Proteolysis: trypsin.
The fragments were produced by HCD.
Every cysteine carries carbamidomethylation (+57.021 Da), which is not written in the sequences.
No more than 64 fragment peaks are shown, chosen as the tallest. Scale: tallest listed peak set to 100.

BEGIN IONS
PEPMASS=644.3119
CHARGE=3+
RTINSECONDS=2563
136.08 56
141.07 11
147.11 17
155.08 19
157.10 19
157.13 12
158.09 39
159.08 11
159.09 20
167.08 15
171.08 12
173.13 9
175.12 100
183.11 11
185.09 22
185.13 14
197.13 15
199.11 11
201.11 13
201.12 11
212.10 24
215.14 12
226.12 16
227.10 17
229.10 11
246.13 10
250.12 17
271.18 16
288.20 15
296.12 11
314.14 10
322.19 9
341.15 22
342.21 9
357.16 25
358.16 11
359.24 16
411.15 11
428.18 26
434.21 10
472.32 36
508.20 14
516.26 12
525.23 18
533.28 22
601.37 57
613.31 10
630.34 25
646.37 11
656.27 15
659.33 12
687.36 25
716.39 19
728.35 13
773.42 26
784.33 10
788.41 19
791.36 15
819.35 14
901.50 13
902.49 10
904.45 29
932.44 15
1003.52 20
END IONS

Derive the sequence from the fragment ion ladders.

The 3+ precursor ion, m/z 644.3119, has neutral mass 1929.914 Da.

y ladder, read from the C-terminal end, beginning with water plus a proton (19.018):
y1 175.12: +156.10 = R
y2 288.20: +113.08 = L/I
y3 359.24: +71.04 = A
y4 472.32: +113.08 = L/I
y5 601.37: +129.05 = E
y6 716.39: +115.02 = a gap consistent with D
y7 773.42: +57.03 = G
Whole peptide (MH+) minus the last y ion: 1157.50 = an unresolved gap

The b ladder begins at 1.007 (a proton) and is read from the N-terminus:
b2 185.09: +184.08 = tentatively P + S, order unknown
b3 314.14: +129.05 = E
b4 428.18: +114.04 = N
b5 525.23: +97.05 = P
b6 656.27: +131.04 = M
b7 784.33: +128.06 = Q

Between the cleavages of b 784.33 and y 773.42, by the precursor mass: 374.18 = an unresolved gap

Together the steps give <184.08>ENPMQ<374.18>G<115.02>ELALR, with each open stretch written as its mass. Mass does not tell L from I, so L stands for either.

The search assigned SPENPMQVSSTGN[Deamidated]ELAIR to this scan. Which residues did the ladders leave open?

- SP: calculated 184.085, observed 184.08
- VSST: calculated 374.180, observed 374.18
- N[Deamidated]: calculated 115.027, observed 115.02
Total: 1929.910 Da calculated, 1929.914 Da from the precursor.

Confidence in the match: 99%
Marked peaks: 175.12 -> y1, 288.20 -> y2, 359.24 -> y3, 472.32 -> y4, 601.37 -> y5, 716.39 -> y6, 773.42 -> y7, 185.09 -> b2, 314.14 -> b3, 428.18 -> b4, 525.23 -> b5, 656.27 -> b6, 784.33 -> b7, 158.09 -> y1-NH3, 271.18 -> y2-NH3, 342.21 -> y3-NH3, 516.26 -> y10-NH3 2+, 167.08 -> b2-H2O, 296.12 -> b3-H2O, 411.15 -> b4-NH3, 508.20 -> b5-NH3, 157.10 -> a2, 141.07 -> internal TG-H2O, 157.13 -> internal LA-CO, 159.08 -> internal TG, 185.13 -> internal LA, 199.11 -> internal PE-CO, 201.11 -> internal PM-CO, 212.10 -> internal NP, 227.10 -> internal PE, 229.10 -> internal PM, 341.15 -> internal PEN, 357.16 -> internal PMQ